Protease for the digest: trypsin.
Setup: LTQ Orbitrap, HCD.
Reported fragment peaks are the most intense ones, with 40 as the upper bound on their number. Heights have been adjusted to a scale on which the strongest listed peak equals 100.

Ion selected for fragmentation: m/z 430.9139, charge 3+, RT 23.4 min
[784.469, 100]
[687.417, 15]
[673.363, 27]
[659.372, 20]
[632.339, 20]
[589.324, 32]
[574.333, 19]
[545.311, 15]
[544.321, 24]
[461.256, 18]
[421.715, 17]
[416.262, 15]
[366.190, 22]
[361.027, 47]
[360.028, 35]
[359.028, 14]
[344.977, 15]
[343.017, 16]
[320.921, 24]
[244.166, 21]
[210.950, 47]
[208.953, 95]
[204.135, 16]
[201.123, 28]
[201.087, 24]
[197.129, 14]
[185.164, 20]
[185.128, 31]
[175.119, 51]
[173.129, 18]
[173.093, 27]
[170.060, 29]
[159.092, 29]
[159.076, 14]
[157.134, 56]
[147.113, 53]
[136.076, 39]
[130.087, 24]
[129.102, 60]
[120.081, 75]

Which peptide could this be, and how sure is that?
* LAANHPLLTGQR (confidence 0.99)

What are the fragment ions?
{"157.134": "a2", "175.119": "y1", "185.128": "b2", "574.333": "y5", "589.324": "y11^2", "687.417": "y6", "784.469": "y7"}

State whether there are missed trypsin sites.
Missed cleavages: none.